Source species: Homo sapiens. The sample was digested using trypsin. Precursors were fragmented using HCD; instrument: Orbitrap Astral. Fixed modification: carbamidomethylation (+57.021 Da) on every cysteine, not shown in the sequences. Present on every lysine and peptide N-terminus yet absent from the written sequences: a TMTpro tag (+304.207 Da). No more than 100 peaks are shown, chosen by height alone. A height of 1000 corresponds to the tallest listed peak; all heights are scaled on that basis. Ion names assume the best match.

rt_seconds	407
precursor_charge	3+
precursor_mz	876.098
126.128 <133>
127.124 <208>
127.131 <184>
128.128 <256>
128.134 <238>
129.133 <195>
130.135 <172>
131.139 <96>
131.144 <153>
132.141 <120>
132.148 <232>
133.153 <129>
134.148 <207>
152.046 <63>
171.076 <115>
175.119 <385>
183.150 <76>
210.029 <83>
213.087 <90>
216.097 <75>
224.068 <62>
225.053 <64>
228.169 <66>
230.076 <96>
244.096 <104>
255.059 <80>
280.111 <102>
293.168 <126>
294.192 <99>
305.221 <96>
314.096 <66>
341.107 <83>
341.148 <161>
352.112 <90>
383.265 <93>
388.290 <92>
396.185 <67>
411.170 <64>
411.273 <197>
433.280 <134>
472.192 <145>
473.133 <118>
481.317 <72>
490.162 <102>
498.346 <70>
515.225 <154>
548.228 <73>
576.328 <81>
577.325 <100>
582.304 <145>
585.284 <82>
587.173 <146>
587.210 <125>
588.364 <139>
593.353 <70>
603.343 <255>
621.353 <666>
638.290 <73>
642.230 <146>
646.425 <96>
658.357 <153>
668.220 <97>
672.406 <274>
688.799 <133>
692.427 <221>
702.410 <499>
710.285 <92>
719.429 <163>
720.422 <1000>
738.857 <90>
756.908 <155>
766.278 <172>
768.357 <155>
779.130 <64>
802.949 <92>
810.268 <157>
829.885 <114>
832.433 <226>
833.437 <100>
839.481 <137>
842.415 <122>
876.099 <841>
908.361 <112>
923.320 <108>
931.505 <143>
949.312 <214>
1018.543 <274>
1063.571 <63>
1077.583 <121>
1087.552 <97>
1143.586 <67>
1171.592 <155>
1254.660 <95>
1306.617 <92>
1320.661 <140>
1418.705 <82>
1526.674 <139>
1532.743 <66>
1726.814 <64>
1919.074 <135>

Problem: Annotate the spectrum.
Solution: reporter (126.13); reporter (127.12); reporter (127.13); reporter (128.13); reporter (128.13); reporter (129.13); reporter (130.14); reporter (131.14); reporter (131.14); reporter (132.14); reporter (132.15); reporter (133.15); reporter (134.15); y_1 (175.12); internal-PDQ (341.15); b_1 (433.28); y_4-NH3 (481.32); internal-DQMD (490.16); y_4 (498.35); a_3 (593.35); b_3-H2O (603.34); b_3 (621.35); y_6 (672.41); a_4 (692.43); b_4-H2O (702.41); b_4 (720.42); y_7 (832.43); y_7 13C (833.44); p³⁺ (876.10); y_8 (931.51); y_9 (1018.54); y_10-H2O (1087.55); b_9 (1306.62); y_12 (1320.66)

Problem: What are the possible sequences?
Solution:
* QTSVPDQMDNTSSVCSSPLIR - 99%

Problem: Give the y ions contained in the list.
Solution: y1, y4, y6, y7, y8, y9 and y12.

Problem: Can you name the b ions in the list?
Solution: b1, b3, b4 and b9.

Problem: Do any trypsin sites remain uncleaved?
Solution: No missed cleavages.

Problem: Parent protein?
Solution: Sorting nexin-16 (SNX16, P57768), residues 54 to 74.